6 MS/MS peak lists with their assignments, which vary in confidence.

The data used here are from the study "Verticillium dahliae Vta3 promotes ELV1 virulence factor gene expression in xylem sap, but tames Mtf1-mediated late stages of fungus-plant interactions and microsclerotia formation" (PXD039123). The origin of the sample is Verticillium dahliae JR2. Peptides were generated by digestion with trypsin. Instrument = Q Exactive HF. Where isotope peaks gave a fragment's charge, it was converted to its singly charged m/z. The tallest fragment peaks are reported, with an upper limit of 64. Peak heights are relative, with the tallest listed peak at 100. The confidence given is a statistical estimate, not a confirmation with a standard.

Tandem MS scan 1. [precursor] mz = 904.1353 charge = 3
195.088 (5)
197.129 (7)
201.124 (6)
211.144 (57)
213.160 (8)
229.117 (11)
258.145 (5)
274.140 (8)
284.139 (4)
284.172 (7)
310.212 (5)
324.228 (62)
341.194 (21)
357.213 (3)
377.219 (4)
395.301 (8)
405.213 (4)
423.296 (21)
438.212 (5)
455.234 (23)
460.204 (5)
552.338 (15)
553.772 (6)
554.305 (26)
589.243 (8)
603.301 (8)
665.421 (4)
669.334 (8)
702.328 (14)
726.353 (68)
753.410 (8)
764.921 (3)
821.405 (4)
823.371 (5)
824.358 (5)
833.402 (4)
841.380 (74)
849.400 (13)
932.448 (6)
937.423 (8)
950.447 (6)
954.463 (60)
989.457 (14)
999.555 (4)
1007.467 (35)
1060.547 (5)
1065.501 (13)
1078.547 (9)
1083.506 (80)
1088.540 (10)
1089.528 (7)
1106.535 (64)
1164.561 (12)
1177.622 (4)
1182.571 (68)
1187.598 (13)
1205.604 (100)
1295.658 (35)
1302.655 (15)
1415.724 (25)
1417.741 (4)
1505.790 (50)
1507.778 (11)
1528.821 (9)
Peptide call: SK(+58.01)GEELFTGVVPILVELDGDVNGHK
Chance of being right: 0.70
Measured neutral mass: 2709.384 Da
Peak identities: 195.088 internal GH, 197.129 internal VP, 201.124 internal VE-CO, 211.144 internal PI, 213.160 internal LV, 229.117 internal VE, 258.145 internal TGV, 274.140 b2, 284.172 y2, 310.212 internal VPI, 324.228 internal PIL, 341.194 y3, 357.213 internal TGVV, 405.213 internal FTGV, 423.296 internal VPIL, 438.212 y4-NH3, 455.234 y4, 460.204 b4, 552.338 internal PILVE, 553.772 b10++, 554.305 y5, 589.243 b5, 603.301 b11++, 665.421 internal PILVEL, 669.334 y6, 702.328 b6, 726.353 y7, 764.921 b14++, 821.405 a7, 823.371 y8-H2O, 824.358 y8-NH3, 841.380 y8, 849.400 b7, 950.447 b8, 954.463 y9, 989.457 b9-H2O, 1007.467 b9, 1065.501 y10-H2O, 1078.547 a10, 1083.506 y10, 1106.535 b10, 1164.561 y11-H2O, 1182.571 y11, 1187.598 b11-H2O, 1205.604 b11, 1295.658 y12, 1302.655 b12, 1505.790 y14, 1528.821 b14

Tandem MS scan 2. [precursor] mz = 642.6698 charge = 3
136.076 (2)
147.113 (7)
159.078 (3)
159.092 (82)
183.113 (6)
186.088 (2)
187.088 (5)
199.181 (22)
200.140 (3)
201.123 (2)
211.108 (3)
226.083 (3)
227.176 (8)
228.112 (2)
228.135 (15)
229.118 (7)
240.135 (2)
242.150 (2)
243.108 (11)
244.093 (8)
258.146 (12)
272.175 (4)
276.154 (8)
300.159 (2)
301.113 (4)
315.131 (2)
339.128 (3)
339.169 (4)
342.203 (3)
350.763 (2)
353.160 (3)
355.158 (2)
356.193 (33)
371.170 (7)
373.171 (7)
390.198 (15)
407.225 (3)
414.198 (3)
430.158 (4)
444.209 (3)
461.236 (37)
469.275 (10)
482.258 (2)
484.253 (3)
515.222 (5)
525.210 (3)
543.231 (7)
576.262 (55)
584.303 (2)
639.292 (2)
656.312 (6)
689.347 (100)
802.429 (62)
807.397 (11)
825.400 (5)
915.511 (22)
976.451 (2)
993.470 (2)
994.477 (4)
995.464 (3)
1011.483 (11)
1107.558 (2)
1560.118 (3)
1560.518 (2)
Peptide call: LNQLN(+0.98)GPSWLILDANEK
Chance of being right: 0.99
Modified residues: deamidation on N5
Chemical formula: C86H136N22O28
Source protein: Amine oxidase domain-containing protein (BJF96_g5050, A0A2J8ECS8)
Measured neutral mass: 1924.988 Da
Peak identities: 147.113 y1, 159.092 W immonium, 186.088 internal AN, 187.088 y3-NH3++, 199.181 internal LI-CO, 200.140 a2, 201.123 internal LN(+0.98)-CO, 211.108 b2-NH3, 226.083 internal NE-H2O, 227.176 internal LI, 228.135 b2, 229.118 internal LN(+0.98), 242.150 internal QL, 243.108 internal NQ, 244.093 internal NE, 258.146 y2-H2O, 276.154 y2, 301.113 internal DAN, 315.131 internal ANE, 339.169 b3-NH3, 342.203 internal ILD, 353.160 internal PSW-H2O, 356.193 b3, 371.170 internal PSW, 373.171 y3-NH3, 390.198 y3, 414.198 internal QLN(+0.98)G, 430.158 internal DANE, 444.209 y4-NH3, 461.236 y4, 469.275 b4, 484.253 internal PSWL, 576.262 y5, 584.303 b5, 689.347 y6, 802.429 y7, 807.397 b8-H2O, 825.400 b8, 915.511 y8, 993.470 b9-H2O, 1011.483 b9, 1107.558 b10-NH3

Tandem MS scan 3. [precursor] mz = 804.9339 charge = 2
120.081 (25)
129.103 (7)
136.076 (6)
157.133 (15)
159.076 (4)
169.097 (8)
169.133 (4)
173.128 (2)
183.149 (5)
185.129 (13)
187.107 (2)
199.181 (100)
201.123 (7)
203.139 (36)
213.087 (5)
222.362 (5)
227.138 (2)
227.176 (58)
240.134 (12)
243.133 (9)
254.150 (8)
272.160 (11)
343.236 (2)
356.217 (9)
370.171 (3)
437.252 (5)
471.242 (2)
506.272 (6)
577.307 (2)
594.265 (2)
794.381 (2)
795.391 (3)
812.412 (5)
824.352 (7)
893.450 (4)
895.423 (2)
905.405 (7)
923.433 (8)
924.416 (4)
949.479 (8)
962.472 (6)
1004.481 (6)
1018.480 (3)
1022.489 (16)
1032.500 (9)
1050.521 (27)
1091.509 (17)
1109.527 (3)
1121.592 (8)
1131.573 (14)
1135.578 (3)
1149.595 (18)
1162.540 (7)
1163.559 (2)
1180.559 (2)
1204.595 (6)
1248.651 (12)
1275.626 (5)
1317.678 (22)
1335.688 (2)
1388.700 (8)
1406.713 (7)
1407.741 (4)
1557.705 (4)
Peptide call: ILEDNNIHTVVSAIA
Chance of being right: 0.99
Modified residues: none
Chemical formula: C70H117N19O24
Source protein: NmrA-like domain-containing protein (BJF96_g10301, A0AA44W7I1)
Measured neutral mass: 1607.853 Da
Peak identities: 159.076 internal SA, 169.097 internal VS-H2O, 173.128 internal TV-CO, 185.129 y2-H2O, 187.107 internal VS, 199.181 a2, 201.123 internal TV, 203.139 y2, 227.176 b2, 243.133 internal LE, 254.150 internal SAI-H2O, 272.160 internal SAI, 356.217 b3, 437.252 internal HTVV, 471.242 b4, 795.391 b7-NH3, 812.412 b7, 949.479 b8, 1032.500 b9-H2O, 1050.521 b9, 1121.592 y11-NH3, 1131.573 b10-H2O, 1149.595 b10, 1248.651 b11, 1317.678 b12-H2O, 1335.688 b12, 1388.700 b13-H2O, 1406.713 b13

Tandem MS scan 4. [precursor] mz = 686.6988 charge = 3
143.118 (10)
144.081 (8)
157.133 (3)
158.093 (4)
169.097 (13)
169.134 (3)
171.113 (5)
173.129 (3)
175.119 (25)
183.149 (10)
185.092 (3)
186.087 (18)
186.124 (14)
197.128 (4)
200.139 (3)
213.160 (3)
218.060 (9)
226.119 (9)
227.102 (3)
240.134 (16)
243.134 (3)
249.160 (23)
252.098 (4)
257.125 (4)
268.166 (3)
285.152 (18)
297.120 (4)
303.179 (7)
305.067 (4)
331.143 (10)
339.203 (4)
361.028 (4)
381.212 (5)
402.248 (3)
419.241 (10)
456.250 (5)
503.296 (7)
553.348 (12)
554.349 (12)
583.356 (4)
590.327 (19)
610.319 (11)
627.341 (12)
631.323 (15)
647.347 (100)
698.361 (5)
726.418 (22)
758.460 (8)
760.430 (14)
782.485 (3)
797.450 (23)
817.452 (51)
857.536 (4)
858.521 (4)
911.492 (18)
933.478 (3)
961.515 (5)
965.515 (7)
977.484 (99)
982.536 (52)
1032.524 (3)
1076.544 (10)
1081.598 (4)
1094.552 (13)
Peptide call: (+57.02)-KVDLNVANAVC(+57.02)GIGSTVQR
Chance of being right: 0.70
Next best: K(+57.02)VDLNVANAVC(+57.02)GIGSTVQR, probability 0.20
These differ only in where the modification sits.
Measured neutral mass: 2057.075 Da
Peak identities (best match): 143.118 internal VA-CO, 158.093 y1-NH3, 171.113 internal VA, 175.119 y1, 186.087 internal AN, 186.124 b1, 218.060 internal C(+57.02)G, 257.125 internal ANA, 268.166 b2-NH3, 303.179 y2, 331.143 internal AVC(+57.02), 402.248 y3, 456.250 b8++, 503.296 y4, 590.327 y5, 610.319 b5-NH3, 627.341 b5, 631.323 y12++, 647.347 y6, 726.418 b6, 760.430 y7, 797.450 b7, 817.452 y8, 911.492 b8, 933.478 b18-H2O++, 965.515 b9-NH3, 977.484 y9, 982.536 b9, 1076.544 y10, 1081.598 b10

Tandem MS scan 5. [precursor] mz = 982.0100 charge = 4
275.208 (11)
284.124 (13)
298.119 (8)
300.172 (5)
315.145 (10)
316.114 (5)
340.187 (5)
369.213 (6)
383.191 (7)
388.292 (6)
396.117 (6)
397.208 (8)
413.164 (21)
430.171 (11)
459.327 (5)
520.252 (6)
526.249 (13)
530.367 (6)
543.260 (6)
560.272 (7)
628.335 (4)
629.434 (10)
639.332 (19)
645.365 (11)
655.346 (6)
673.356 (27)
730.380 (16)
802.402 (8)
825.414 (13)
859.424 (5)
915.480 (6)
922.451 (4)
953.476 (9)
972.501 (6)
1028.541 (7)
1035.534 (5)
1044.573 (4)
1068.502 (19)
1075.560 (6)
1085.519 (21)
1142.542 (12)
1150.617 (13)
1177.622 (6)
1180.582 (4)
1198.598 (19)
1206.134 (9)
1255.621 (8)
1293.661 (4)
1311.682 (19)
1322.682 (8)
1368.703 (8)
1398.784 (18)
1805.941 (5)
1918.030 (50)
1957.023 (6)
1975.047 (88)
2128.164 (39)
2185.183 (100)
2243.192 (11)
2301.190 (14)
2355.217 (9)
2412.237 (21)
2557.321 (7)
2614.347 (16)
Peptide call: YLGPEIPAEDLLWQDPIPAVDH(+57.02)PLIDESDVAALKK
Chance of being right: 0.35
Measured neutral mass: 3924.011 Da
Peak identities: 275.208 y2, 284.124 internal GPE, 300.172 internal LW, 315.145 internal WQ, 316.114 internal AED, 340.187 internal PEI, 383.191 internal PAVD, 388.292 y3, 397.208 internal LGPE, 413.164 internal PAED, 430.171 internal WQD, 459.327 y4, 520.252 internal DH(+57.02)PL, 526.249 internal PAEDL, 530.367 y5, 560.272 b5, 629.434 y6, 639.332 internal PAEDLL, 655.346 b6-H2O, 673.356 b6, 1044.573 y19++, 1075.560 y10, 1085.519 b10, 1150.617 y21++, 1180.582 b11-H2O, 1198.598 b11, 1206.134 y22-NH3++, 1255.621 b22-NH3++, 1293.661 b12-H2O, 1311.682 b12, 1398.784 y13, 1957.023 y18-H2O, 1975.047 y18, 2185.183 y20, 2614.347 y23

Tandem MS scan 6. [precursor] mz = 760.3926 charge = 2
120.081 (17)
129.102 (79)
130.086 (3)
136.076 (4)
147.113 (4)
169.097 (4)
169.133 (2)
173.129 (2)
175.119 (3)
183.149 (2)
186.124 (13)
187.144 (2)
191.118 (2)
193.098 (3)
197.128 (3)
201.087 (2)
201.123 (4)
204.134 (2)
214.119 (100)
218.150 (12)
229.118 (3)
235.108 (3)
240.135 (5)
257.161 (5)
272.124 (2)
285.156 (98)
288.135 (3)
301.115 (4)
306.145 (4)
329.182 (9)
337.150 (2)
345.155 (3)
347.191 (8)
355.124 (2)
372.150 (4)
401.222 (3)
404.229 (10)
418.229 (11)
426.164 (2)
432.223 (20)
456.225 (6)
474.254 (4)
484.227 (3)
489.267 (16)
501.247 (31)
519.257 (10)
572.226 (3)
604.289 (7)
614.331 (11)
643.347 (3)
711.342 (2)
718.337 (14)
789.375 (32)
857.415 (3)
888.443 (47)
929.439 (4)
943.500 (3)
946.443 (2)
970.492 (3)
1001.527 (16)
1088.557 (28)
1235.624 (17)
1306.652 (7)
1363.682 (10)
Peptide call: (+57.02)-VGAFSIVANDAAEAK
Chance of being right: 0.90
Modified residues: carbamidomethylation on the N-terminus
Chemical formula: C66H106N18O23
Measured neutral mass: 1518.771 Da
Peak identities: 120.081 F immonium, 129.102 a1, 130.086 y1-NH3, 147.113 y1, 186.124 a2, 201.087 internal AE, 201.123 y2-NH3, 214.119 b2, 218.150 y2, 235.108 internal FS, 257.161 a3, 272.124 internal AAE, 285.156 b3, 288.135 internal AFS-H2O, 301.115 internal AND, 306.145 internal AFS, 329.182 y3-H2O, 347.191 y3, 372.150 internal ANDA, 404.229 a4, 418.229 y4, 432.223 b4, 489.267 y5, 501.247 b5-H2O, 519.257 b5, 604.289 y6, 614.331 b6-H2O, 718.337 y7, 789.375 y8, 888.443 y9, 1001.527 y10, 1088.557 y11, 1235.624 y12, 1306.652 y13, 1363.682 y14